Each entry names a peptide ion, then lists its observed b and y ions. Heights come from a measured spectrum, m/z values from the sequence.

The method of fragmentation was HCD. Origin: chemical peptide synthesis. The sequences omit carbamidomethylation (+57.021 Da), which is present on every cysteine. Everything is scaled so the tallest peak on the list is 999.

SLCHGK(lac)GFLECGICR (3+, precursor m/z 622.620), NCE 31
175.119 296 y1
201.123 999 b2
253.131 27 y4++
361.154 16 b3
454.210 7 y7++
480.224 6 b8++
555.234 15 b5
601.287 8 b10++
656.313 20 y10++
681.302 19 b11++
766.355 12 b13++
812.372 69 b7
959.440 11 b8

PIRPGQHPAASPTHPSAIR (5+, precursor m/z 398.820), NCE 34
175.119 162 y1
184.126 6 b3++
211.144 19 b2
261.163 4 b5++
262.817 17 b7+++
272.166 247 y5++
288.203 23 y2
293.500 4 y8+++
295.168 10 b8+++
318.847 23 b9+++
325.193 39 b6++
340.696 104 y6++
342.526 14 b10+++
359.240 111 y3
367.245 86 b3
371.537 19 b11+++
391.219 26 y7++
393.722 296 b7++
402.219 21 y12+++
439.746 136 y8++
442.248 60 b8++
446.272 475 y4
477.767 141 b9++
483.257 88 b14+++
483.262 88 y9++
513.286 131 b10++
518.780 40 y10++
521.319 34 b5
543.325 999 y5
554.299 56 y11++
556.802 182 b11++
602.825 5 y12++
605.328 6 b12++
649.378 464 b6
655.852 11 b13++
680.384 109 y6
735.384 21 y14++
781.432 81 y7
786.437 215 b7
878.484 119 y8
954.527 8 b9
965.516 28 y9
1025.564 10 b10
1036.553 15 y10
1107.591 7 y11
1112.596 9 b11

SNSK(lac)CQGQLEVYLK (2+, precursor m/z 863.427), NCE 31
147.113 999 y1
202.082 552 b2
260.197 833 y2
289.114 401 b3
423.260 866 y3
489.230 230 b4
522.329 328 y4
619.316 45 y10++
651.371 232 y5
719.374 6 y11++
764.455 97 y6
790.375 5 b13++
819.911 19 y13++
892.514 57 y7
949.535 330 y8
962.400 9 b8
1077.594 216 y9
1303.595 4 b11

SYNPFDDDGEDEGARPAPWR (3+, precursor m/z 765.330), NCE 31
175.119 614 y1
251.103 374 b2
365.146 129 b3
455.754 68 y8++
458.251 114 y3
462.198 37 b4
520.275 279 y9++
577.789 29 y10++
626.341 59 y5
642.310 34 y11++
670.821 359 y12++
728.334 124 y13++
785.848 342 y14++
839.321 6 b7
843.361 330 y15++
916.895 305 y16++
954.348 13 b8
965.422 999 y17++
1022.443 109 y18++
1039.543 43 y9
1340.634 13 y12

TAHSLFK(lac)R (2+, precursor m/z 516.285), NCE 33
173.092 44 b2
175.119 101 y1
310.151 206 b3
375.235 40 y2
397.183 46 b4
430.243 812 y6++
465.761 83 y7++
510.267 15 b5
522.303 164 y3
635.388 298 y4
657.336 15 b6
722.420 999 y5
857.452 9 b7
859.478 203 y6
930.516 15 y7

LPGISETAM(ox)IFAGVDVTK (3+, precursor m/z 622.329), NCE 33
147.113 169 y1
211.144 62 b2
248.160 288 y2
268.166 90 b3
347.229 174 y3
462.256 206 y4
561.324 48 y5
618.346 789 y6
689.383 999 y7
698.372 119 b7
769.409 660 b8
836.451 715 y8
916.444 722 b9
949.535 229 y9
1029.529 303 b10

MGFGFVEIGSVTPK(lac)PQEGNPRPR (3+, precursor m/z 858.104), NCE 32
175.119 590 y1
189.069 392 b2
272.172 583 y2
393.159 426 b4
525.776 197 y9++
639.296 67 b6
674.360 329 y11++
724.884 332 y12++
774.418 239 y13++
817.934 87 y14++
846.445 999 y15++
874.440 93 b16++
881.423 34 b8
902.987 925 y16++
938.444 102 b9
967.508 957 y17++
1017.042 525 y18++
1050.544 20 y9
1090.577 409 y19++
1119.087 361 y20++
1192.621 223 y21++
1199.597 112 b22++
1221.132 514 y22++
1322.645 44 b13
1347.713 44 y11

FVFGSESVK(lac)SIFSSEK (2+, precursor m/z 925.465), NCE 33
147.113 188 y1
247.144 850 b2
276.155 52 y2
363.187 250 y3
394.213 67 b3
450.219 546 y4
451.234 118 b4
597.288 819 y5
710.372 237 y6
797.404 834 y7
997.520 999 y8
1096.589 310 y9
1183.620 712 y10
1312.663 233 y11
1399.695 230 y12
1400.710 200 b12
1456.717 393 y13
1603.785 353 y14

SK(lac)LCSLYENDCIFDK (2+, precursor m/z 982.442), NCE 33
147.113 154 y1
262.140 122 y2
288.155 999 b2
401.239 448 b3
409.208 242 y3
522.292 89 y4

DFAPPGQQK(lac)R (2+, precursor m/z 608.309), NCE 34
175.119 55 y1
263.103 236 b2
334.140 41 b3
375.235 14 y2
393.217 265 y6++
441.743 999 y7++
503.294 26 y3
631.352 23 y4
688.374 88 y5
785.426 523 y6
882.479 417 y7
953.516 50 y8

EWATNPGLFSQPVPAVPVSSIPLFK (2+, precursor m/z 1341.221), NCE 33
147.113 34 y1
294.181 212 y2
316.129 69 b2
387.166 46 b3
407.265 32 y3
488.214 25 b4
504.318 999 y4
602.257 31 b5
617.402 69 y5
699.310 13 b6
704.434 50 y6
756.331 21 b7
791.466 102 y7
869.415 50 b8
987.587 614 y9
1016.484 39 b9
1040.596 40 y20++
1086.656 50 y10
1103.516 15 b10
1157.693 23 y11
1231.574 26 b11
1254.746 449 y12
1353.814 18 y13
1427.695 8 b13
1450.867 376 y14
1578.925 11 y15
1665.957 66 y16
1813.026 44 y17

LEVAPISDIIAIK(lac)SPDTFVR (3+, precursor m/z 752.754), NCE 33
175.119 271 y1
243.134 591 b2
274.187 34 y2
342.202 243 b3
367.695 81 y6++
411.211 42 y7++
413.239 102 b4
421.256 51 y3
510.292 149 b5
511.269 36 y8++
522.303 349 y4
567.811 27 y9++
623.376 81 b6
637.330 85 y5
710.408 197 b7
734.383 611 y6
821.415 999 y7
825.435 197 b8
938.519 230 b9
1021.531 692 y8
1051.603 71 b10
1122.641 68 b11
1134.615 336 y9
1205.652 434 y10
1318.737 150 y11
1431.821 33 y12
1633.880 34 y14